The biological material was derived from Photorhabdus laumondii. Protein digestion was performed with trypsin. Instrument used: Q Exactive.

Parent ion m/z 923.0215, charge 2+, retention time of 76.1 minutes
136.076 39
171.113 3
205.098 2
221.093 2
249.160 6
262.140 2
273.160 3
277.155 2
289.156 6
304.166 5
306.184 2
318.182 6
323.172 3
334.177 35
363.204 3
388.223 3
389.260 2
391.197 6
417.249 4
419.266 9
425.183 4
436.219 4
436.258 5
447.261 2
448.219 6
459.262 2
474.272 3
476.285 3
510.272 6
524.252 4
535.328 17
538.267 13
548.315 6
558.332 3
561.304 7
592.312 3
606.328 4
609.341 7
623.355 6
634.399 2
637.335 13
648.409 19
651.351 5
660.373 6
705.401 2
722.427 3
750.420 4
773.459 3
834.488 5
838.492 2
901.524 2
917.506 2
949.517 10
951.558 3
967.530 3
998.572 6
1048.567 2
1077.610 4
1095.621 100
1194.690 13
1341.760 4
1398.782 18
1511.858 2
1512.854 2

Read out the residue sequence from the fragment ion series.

The precursor appears at m/z 923.0215 with charge 2+; its neutral mass is 1844.028 Da.

For the y series, read from the C-terminus and start from water plus a proton (19.018):
y2 262.140: +243.122 = possibly D + K, or R + S (order not shown)
y3 448.219: +186.079 = W
y4 561.304: +113.085 = L/I
y5 660.373: +99.069 = V
y6 773.459: +113.086 = L/I
y7 901.524: +128.065 = Q
y8 998.572: +97.048 = P
y9 1095.621: +97.049 = P
y10 1194.690: +99.069 = V
y11 1341.760: +147.070 = F
y12 1398.782: +57.022 = G
y13 1511.858: +113.076 = L/I
Taking the last y ion from MH+ leaves 333.18 = an unassigned stretch

b-ion ladder, read starting at the N-terminus, from a single proton (1.007):
b2 171.113: +170.106 = possibly A + V, or G + L/I (order not shown)
b3 334.177: +163.064 = Y
b4 447.261: +113.084 = L/I
b6 651.351: +204.090 = possibly F + G (order not shown)
b7 750.420: +99.069 = V

So far the sequence reads <gap 170.106>YLGFVPPQLVLW<gap 243.122>, with masses in place of the unread parts. Leu and Ile weigh the same, so both are written L.

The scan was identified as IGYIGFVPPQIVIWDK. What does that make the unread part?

170.106: IG, 170.106 by calculation
243.122: DK, 243.122 by calculation
Calculated mass 1844.024 Da; observed 1844.028 Da.

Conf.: secure
Marked peaks:
136.076 Y immonium
171.113 b2
205.098 internal GF
221.093 internal GY
249.160 internal YI-28
262.140 y2
277.155 internal YI
304.166 internal GFV
306.184 a3
318.182 internal IGF
323.172 internal PPQ
334.177 b3
391.197 internal GYIG
417.249 internal IGFV
419.266 a4
436.258 internal PPQI
447.261 b4
448.219 y3
535.328 internal PPQIV
548.315 y9^2
561.304 y4
623.355 a6
648.409 internal PPQIVI
651.351 b6
660.373 y5
722.427 a7
750.420 b7
773.459 y6
901.524 y7
998.572 y8
1077.610 y9-18
1095.621 y9
1194.690 y10
1341.760 y11
1398.782 y12
1511.858 y13
1512.854 y13+i